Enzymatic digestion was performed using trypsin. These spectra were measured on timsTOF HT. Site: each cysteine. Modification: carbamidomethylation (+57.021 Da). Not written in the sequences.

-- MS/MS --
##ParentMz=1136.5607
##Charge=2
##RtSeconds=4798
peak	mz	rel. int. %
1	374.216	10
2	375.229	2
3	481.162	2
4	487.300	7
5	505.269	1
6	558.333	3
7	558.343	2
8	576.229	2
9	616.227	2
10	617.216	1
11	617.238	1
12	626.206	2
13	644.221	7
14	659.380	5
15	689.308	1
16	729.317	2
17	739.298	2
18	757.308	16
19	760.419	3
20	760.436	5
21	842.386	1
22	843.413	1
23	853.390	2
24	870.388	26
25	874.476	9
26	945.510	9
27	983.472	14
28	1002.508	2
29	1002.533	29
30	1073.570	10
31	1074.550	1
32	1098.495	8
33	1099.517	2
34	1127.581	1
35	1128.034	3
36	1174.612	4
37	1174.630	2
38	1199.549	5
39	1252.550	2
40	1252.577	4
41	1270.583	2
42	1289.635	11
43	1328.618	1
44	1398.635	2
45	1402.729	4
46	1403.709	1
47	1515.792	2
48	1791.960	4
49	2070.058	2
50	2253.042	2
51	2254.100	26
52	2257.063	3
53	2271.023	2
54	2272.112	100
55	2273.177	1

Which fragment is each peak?
y3+ = 374.216; b4+ = 481.162; y4+ = 487.300; int. DYLL = 505.269; y5+ = 558.333; a5+ = 616.227; b5-H2O+ = 626.206; b5+ = 644.221; y6+ = 659.380; b6-H2O+ = 739.298; b6+ = 757.308; y7+ = 760.436; b7+ = 870.388; y8+ = 874.476; y9+ = 945.510; b8+ = 983.472; y10+ = 1002.533; y11+ = 1073.570; b9+ = 1098.495; parent-NH3++ = 1128.034; y12+ = 1174.612; b10+ = 1199.549; b11-H2O+ = 1252.577; b11+ = 1270.583; y13+ = 1289.635; b13+ = 1398.635; y14+ = 1402.729; y15+ = 1515.792; y17+ = 1791.960; y19+ = 2070.058; parent+ = 2272.112

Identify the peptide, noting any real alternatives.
{"SDYDYLLLDTAGANTTALAQR": "99%"}